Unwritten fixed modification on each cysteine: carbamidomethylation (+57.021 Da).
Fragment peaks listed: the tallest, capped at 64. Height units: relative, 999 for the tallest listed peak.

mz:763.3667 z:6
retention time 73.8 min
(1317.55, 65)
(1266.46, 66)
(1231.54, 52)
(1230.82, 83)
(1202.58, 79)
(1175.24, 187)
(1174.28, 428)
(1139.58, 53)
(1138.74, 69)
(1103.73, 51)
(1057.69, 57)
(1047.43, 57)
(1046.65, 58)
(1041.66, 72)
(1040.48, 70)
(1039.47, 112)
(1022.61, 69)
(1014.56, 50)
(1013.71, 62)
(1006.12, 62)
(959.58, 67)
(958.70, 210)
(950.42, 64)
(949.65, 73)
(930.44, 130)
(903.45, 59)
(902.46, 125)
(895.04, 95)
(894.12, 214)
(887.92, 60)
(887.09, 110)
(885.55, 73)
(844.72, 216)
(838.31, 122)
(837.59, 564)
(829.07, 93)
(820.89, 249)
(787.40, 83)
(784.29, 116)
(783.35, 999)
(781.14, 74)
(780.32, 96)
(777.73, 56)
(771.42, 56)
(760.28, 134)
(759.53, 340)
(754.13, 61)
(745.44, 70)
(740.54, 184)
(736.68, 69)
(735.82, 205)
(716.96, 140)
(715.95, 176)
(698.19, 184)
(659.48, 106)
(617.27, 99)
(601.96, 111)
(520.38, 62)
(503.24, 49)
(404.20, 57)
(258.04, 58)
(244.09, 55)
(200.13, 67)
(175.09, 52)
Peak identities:
ion	m/z
y1	175.09
y3	404.20
y4	503.24
y10++	601.96
y5	617.27
y11++	659.48
y12++	715.95
b20+++	759.53
y13++	780.32
b21+++	783.35
y7	787.40
b22+++	820.89
y14++	837.59
b23+++	844.72
y15++	894.12
y8	902.46
y8 M+1	903.45
b25+++	930.44
y16++	958.70
y9	1039.47
b18++	1046.65
b20++	1138.74
b21++	1174.28
y10	1202.58
b22++	1230.82
b23++	1266.46
y11	1317.55
Proposed peptide: KHEAFESDLAAHQDRVEQIAAIAQELNELDYHDAVNVNDR picked at isotope +1
P(correct): 0.20
Next best: KHEAFESDLAAHQDRVEQ[Deamidated]IAAIAQELNELDYHDAVNVNDR, probability 0.15; KHEAFESDLAAHQ[Deamidated]DRVEQIAAIAQELNELDYHDAVNVNDR, probability 0.15; KHEAFESDLAAHQDRVEQIAAIAQELN[Deamidated]ELDYHDAVNVNDR, probability 0.15

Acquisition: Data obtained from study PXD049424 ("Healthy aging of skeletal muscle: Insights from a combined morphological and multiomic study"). Derived from Homo sapiens. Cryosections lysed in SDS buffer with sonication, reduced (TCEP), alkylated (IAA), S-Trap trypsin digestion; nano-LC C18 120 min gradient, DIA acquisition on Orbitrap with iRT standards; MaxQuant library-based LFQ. Sample conditions: material: skeletal muscle biopsy; clinical group: healthy (no neuromuscular disorder); extract: whole tissue protein lysate, tryptic digest. Protease used: trypsin. Note that the data were acquired on Orbitrap Fusion Lumos with HCD fragmentation. Low-resolution MS/MS; allow 0.5 m/z on fragment masses.